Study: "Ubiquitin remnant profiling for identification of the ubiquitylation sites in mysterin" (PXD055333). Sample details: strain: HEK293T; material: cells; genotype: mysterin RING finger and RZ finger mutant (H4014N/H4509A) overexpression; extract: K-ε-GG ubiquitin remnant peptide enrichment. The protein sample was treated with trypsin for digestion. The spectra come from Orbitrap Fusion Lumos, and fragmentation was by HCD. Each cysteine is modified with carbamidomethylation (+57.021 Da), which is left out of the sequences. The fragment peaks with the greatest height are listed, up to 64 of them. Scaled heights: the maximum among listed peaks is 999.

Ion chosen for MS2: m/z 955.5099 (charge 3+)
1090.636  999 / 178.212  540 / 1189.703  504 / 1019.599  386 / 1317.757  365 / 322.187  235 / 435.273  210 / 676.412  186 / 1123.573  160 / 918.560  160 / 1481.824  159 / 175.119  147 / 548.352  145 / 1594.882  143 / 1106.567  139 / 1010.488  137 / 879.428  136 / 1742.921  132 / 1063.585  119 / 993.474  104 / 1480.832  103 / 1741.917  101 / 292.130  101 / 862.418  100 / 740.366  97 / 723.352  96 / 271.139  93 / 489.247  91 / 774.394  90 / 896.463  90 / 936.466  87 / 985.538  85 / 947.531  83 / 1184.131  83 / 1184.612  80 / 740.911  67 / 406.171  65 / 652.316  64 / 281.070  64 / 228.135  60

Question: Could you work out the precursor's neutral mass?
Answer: The neutral mass is 2863.508 Da, from (m/z − 1.00728) × 3.

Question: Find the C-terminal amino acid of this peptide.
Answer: It is arginine (R).

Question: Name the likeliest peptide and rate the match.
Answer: LGVNNNQGVNIFNYQVATK(gg)QLLFR (99%)

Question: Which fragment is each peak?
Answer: 175.119 -> y1; 228.135 -> int NI; 271.139 -> int GVN; 292.130 -> int YQ; 322.187 -> y2; 406.171 -> int NYQ; 435.273 -> y3; 489.247 -> int NIFN; 548.352 -> y4; 676.412 -> y5; 723.352 -> b7-17; 740.366 -> b7; 740.911 -> y11^2; 879.428 -> b9-17; 896.463 -> b9; 918.560 -> y6; 993.474 -> b10-17; 1010.488 -> b10; 1019.599 -> y7; 1090.636 -> y8; 1106.567 -> b11-17; 1123.573 -> b11; 1184.131 -> y19^2; 1189.703 -> y9; 1317.757 -> y10; 1480.832 -> y11; 1481.824 -> y11 iso1; 1594.882 -> y12; 1741.917 -> y13; 1742.921 -> y13 iso1

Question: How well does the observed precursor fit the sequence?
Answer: The computed m/z is 955.5104; the error is therefore -0.5 ppm.

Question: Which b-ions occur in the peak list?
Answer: b7, b9, b10 and b11.

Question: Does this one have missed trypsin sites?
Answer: The peptide contains none.